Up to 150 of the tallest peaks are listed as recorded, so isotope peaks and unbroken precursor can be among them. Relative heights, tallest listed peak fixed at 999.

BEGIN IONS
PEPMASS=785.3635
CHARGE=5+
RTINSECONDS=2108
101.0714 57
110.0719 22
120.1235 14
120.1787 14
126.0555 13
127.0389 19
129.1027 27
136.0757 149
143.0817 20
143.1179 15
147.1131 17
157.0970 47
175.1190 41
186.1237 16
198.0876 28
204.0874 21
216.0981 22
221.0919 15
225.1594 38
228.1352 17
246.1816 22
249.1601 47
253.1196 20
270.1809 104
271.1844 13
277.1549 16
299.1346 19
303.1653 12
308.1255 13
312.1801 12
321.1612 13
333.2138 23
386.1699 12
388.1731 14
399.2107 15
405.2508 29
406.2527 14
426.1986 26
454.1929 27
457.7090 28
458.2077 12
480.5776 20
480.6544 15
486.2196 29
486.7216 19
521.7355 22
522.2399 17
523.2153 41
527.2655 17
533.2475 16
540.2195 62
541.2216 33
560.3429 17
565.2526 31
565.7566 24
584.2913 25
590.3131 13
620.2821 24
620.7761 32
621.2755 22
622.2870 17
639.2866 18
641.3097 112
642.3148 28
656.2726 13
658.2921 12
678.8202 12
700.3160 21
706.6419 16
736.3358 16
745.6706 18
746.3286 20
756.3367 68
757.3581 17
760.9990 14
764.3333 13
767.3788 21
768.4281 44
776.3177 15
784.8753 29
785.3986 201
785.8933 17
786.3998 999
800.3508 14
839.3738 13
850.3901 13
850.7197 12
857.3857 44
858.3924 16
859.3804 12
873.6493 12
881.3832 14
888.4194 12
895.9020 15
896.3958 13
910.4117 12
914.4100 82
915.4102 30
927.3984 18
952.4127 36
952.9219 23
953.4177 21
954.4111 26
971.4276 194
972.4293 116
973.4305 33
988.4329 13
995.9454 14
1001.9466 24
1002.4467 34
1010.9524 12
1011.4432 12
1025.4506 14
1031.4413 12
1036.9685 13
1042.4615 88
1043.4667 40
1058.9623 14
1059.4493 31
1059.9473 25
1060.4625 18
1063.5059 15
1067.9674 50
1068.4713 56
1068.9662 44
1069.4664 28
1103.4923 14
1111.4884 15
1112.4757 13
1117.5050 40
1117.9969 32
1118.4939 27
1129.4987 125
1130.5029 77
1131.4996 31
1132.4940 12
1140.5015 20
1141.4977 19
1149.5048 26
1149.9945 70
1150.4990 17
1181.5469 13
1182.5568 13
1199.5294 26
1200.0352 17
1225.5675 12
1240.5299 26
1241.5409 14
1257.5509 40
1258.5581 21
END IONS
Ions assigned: 175.12 (y1); 312.18 (y2); 399.21 (y3); 527.27 (y5); 584.29 (y6); 641.31 (y7); 321.16 (y7²⁺); 756.34 (y8); 857.39 (y9); 914.41 (y10); 457.71 (y10²⁺); 971.43 (y11); 486.22 (y11²⁺); 1042.46 (y12); 521.74 (y12²⁺); 1129.50 (y13); 565.25 (y13²⁺); 1257.55 (y14); 678.82 (y15²⁺); 746.33 (y24³⁺); 157.10 (b2); 270.18 (b3); 839.37 (y9-H2O); 954.41 (y11-NH3); 1025.45 (y12-NH3); 1111.49 (y13-H2O); 1112.48 (y13-NH3); 1240.53 (y14-NH3); 620.28 (y14-H2O²⁺); 620.78 (y14-NH3²⁺); 129.10 (a2); 198.09 (internal QS-H2O); 216.10 (internal QS); 221.09 (internal YG); 228.14 (internal VQ); 249.16 (internal LY-CO); 277.15 (internal LY); 299.13 (internal PSN); 308.13 (internal YGS); 386.17 (internal SPSN); 533.25 (internal PSNPH); 101.07 (immonium Q); 110.07 (immonium H); 136.08 (immonium Y); 271.18 (b3 13C); 458.21 (y10²⁺ 13C); 486.72 (y11²⁺ 13C); 522.24 (y12²⁺ 13C); 565.76 (y13²⁺ 13C); 621.28 (y14-NH3²⁺ 13C); 642.31 (y7 13C); 858.39 (y9 13C); 915.41 (y10 13C); 972.43 (y11 13C); 973.43 (y11 13C2); 1043.47 (y12 13C); 1130.50 (y13 13C); 1131.50 (y13 13C2); 1132.49 (y13 13C3); 1241.54 (y14-NH3 13C); 1258.56 (y14 13C)
Rank 1: VGLYGSSPSNPHPQQHLM[Oxidation]SSSTGSNVQSAGGTDGGGASHR
Estimated probability: 0.90
Next best: none
Modifications: oxidation on M18
Formula: C159H248N54O61S
Theoretical neutral mass: 3921.7685 Da
Backbone bonds with an ion: 17 of 39
Taxon: Drosophila melanogaster
Residues the ladder does not order: V1-G2, Y4-H16, L17-N25, G36-A37

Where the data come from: Sample: Drosophila melanogaster. Enzyme used for proteolysis: trypsin. Instrument: Q Exactive (fragmentation by HCD).